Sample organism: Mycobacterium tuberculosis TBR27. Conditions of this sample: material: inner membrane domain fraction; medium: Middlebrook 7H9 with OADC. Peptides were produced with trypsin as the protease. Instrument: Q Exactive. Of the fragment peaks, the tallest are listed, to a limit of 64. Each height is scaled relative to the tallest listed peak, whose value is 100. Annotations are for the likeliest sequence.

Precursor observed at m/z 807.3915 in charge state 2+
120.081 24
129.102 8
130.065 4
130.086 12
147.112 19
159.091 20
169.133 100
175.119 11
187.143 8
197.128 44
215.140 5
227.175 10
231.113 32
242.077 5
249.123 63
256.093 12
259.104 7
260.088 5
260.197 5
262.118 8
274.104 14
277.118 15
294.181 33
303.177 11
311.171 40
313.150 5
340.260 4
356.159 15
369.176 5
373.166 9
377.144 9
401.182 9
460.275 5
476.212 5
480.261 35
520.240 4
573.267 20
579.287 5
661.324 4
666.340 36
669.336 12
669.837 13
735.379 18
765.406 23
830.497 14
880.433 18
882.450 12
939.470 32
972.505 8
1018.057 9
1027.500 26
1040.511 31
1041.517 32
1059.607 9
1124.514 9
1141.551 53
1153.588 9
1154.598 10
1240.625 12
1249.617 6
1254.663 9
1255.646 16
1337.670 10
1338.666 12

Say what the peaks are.
147.112 -> y1 +K, 294.181 -> y2 +F, 480.261 -> y3 +W, 666.340 -> y4 +W, 765.406 -> y5 +V, 880.433 -> y6 +D, 1027.500 -> y7 +F, 1141.551 -> y8 +N, 1337.670 -> y10 +PV, 669.336 -> y10(2+), 277.118 -> b2 +EF, 129.102 -> y1-H2O, 130.086 -> y1-NH3, 1124.514 -> y8-NH3, 259.104 -> b2-H2O, 356.159 -> b3-H2O, 249.123 -> a2, 169.133 -> internal PV-CO, 197.128 -> internal PV, 262.118 -> internal NF, 311.171 -> internal PVN, 373.166 -> internal WW, 377.144 -> internal NFD, 401.182 -> internal DVW, 476.212 -> internal VNFD, 520.240 -> internal WWF, 573.267 -> internal PVNFD, 120.081 -> Imm-F, 159.091 -> Imm-W, 669.837 -> y10(2+) isotope, 1338.666 -> y10 isotope

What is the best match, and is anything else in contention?
EFPVNFDVWWFK
Conf.: 99%
Likely also present: GDSVTITGFGVFEQR [z=2] - 175.119 -> y1, 260.088 -> b3, 303.177 -> y2, 579.287 -> y4, 735.379 -> y6, 882.450 -> y7, 939.470 -> y8, 1040.511 -> y9, 1153.588 -> y10